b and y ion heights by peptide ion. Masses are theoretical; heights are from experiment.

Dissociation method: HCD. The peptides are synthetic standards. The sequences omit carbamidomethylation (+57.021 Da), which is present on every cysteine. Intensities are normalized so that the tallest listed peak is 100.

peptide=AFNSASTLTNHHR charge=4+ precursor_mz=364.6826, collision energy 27
175.119 [95] y1
219.113 [21] b2
282.143 [40] y4++
312.178 [61] y2
332.667 [73] y5++
333.156 [17] b3
389.209 [86] y6++
420.188 [55] b4
439.733 [42] y7++
449.237 [36] y3
483.249 [83] y8++
518.768 [14] y9++
563.280 [50] y4
664.327 [100] y5
777.411 [20] y6

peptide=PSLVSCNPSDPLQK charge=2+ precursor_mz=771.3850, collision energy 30
147.113 [11] y1
185.092 [27] b2
275.171 [13] y2
298.176 [54] b3
388.255 [4] y3
397.245 [24] b4
484.277 [6] b5
485.308 [100] y4
573.266 [2] y10++
600.335 [5] y5
644.307 [5] b6
679.343 [2] y12++
687.367 [3] y6
758.350 [11] b7
784.420 [50] y7
855.403 [2] b8
898.463 [13] y8
942.435 [2] b9
1057.462 [22] b10
1058.494 [23] y9
1145.526 [56] y10
1244.594 [18] y11
1267.599 [3] b12
1357.678 [7] y12
1444.710 [5] y13

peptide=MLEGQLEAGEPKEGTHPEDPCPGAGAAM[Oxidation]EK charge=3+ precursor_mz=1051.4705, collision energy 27
147.113 [7] y1
245.132 [44] b2
276.155 [6] y2
374.174 [26] b3
423.191 [10] y3
424.203 [3] y9++
431.196 [8] b4
494.228 [10] y4
504.218 [1] y10++
552.744 [12] y11++
559.254 [37] b5
565.265 [4] y5
622.286 [14] y6
672.339 [28] b6
693.324 [3] y7
723.305 [54] y14++
750.345 [3] y8
791.835 [8] y15++
801.381 [19] b7
847.398 [33] y9
854.404 [33] b16++
870.869 [14] y17++
872.418 [14] b8
929.440 [6] b9
935.391 [5] y18++
967.452 [11] b18++
999.438 [2] y19++
1007.428 [5] y10
1024.965 [77] b19++
1047.965 [67] y20++
1058.482 [20] b10
1104.481 [100] y11
1112.486 [8] y21++
1140.997 [41] y22++
1153.507 [9] b21++
1176.515 [43] y23++
1219.508 [9] y12
1241.036 [40] y24++
1266.062 [11] b24++
1294.573 [3] b25++
1297.578 [27] y25++
1330.092 [3] b26++
1361.608 [4] y26++
1365.610 [2] b27++
1390.119 [11] y27++
1412.673 [4] b13
1439.128 [2] b28++
1445.604 [27] y14
1454.640 [9] y28++
1503.649 [2] b29++
1570.742 [3] b15
1707.801 [9] b16

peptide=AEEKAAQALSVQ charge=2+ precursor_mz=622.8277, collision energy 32
147.076 [100] y1
201.087 [10] b2
246.145 [27] y2
330.130 [4] b3
333.177 [6] y3
364.682 [5] b7++
400.201 [8] b8++
446.261 [2] y4
456.743 [1] b9++
458.225 [4] b4
500.259 [6] b10++
517.298 [1] y5
529.262 [8] b5
600.299 [9] b6
645.357 [1] y6
716.394 [1] y7
728.357 [12] b7
799.394 [21] b8
912.479 [7] b9
915.526 [1] y9
999.511 [8] b10
1044.568 [1] y10
1098.579 [2] b11

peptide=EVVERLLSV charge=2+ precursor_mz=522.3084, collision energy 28
118.086 [27] y1
205.118 [99] y2
229.118 [33] b2
307.169 [1] b5++
318.202 [4] y3
328.187 [2] b3
363.711 [2] b6++
408.253 [7] y7++
420.253 [1] b7++
431.286 [1] y4
457.229 [1] b4
457.787 [1] y8++
463.769 [1] b8++
587.388 [17] y5
613.330 [4] b5
716.430 [47] y6
726.414 [11] b6
815.499 [100] y7
839.499 [31] b7
914.567 [2] y8
926.531 [7] b8

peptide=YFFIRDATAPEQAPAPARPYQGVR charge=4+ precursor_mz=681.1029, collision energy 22
311.139 [9] b2
404.560 [16] y11+++
428.239 [2] y12+++
507.756 [4] b8++
522.291 [5] y9++
543.274 [7] b9++
546.290 [95] y15+++
569.969 [12] y16+++
606.336 [100] y11++
641.854 [23] y12++
656.322 [6] b11++
705.884 [18] y13++
720.351 [9] b12++
755.401 [6] y21+++
755.870 [14] b13++
770.405 [8] y14++
804.424 [14] y22+++
818.931 [31] y15++
842.420 [9] b6
854.450 [3] y16++
1014.504 [6] b8
1085.542 [30] b9
1311.637 [2] b11

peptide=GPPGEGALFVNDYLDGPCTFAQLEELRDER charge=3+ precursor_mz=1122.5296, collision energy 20
155.081 [55] b2
175.119 [6] y1
252.134 [11] b3
304.162 [38] y2
309.156 [9] b4
344.690 [3] y5++
409.212 [5] y6++
419.188 [2] y3
438.198 [37] b5
473.733 [2] y7++
495.220 [11] b6
530.275 [2] y8++
566.257 [28] b7
594.304 [3] y9++
629.823 [5] y10++
679.341 [40] b8
703.357 [4] y11++
753.881 [3] y12++
826.409 [21] b9
882.423 [4] y14++
910.933 [100] y15++
925.478 [18] b10
968.447 [13] y16++
1024.989 [6] y17++
1039.521 [2] b11
1106.521 [30] y18++
1154.548 [8] b12
1164.034 [13] y19++
1221.056 [35] y20++
1270.590 [29] y21++
1344.124 [49] y22++
1400.666 [28] y23++
1430.695 [2] b14
1436.185 [10] y24++
1464.695 [42] y25++
1529.217 [8] y26++
1531.714 [14] b28++
1545.722 [19] b15
1557.727 [15] y27++
1606.254 [78] y28++
1820.860 [6] y15

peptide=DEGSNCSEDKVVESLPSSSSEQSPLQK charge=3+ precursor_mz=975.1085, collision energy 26
147.113 [5] y1
245.077 [4] b2
485.308 [12] y4
572.340 [7] y5
611.238 [6] b11++
637.815 [49] y12++
660.772 [4] b12++
700.399 [3] y6
768.810 [6] b14++
829.441 [3] y7
916.473 [7] y8
1003.505 [9] y9
1090.537 [9] y10
1177.570 [5] y11
1221.469 [8] b11
1274.622 [100] y12
1320.537 [4] b12
1449.580 [5] b13
1649.696 [6] b15

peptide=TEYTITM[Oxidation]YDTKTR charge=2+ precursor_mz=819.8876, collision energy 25
231.098 [26] b2
394.161 [9] b3
495.209 [24] b4
505.309 [12] y4
623.311 [37] y10++
704.842 [100] y11++
783.400 [11] y6
930.435 [11] y7
1031.483 [85] y8
1144.567 [24] y9
1245.614 [25] y10

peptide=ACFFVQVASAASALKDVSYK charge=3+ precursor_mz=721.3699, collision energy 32
147.113 [13] y1
232.075 [100] b2
310.176 [15] y2
379.143 [43] b3
397.208 [19] y3
496.277 [17] y4
505.779 [4] y9++
526.212 [9] b4
576.817 [6] y11++
611.304 [14] y5
620.333 [13] y12++
655.851 [29] y13++
705.385 [34] y14++
739.398 [15] y6
769.415 [44] y15++
818.949 [43] y16++
852.483 [16] y7
892.483 [21] y17++
923.520 [22] y8
966.017 [27] y18++
1010.552 [32] y9
1081.589 [33] y10
1152.626 [24] y11
1239.658 [44] y12
1310.695 [63] y13
1409.763 [22] y14
1537.822 [4] y15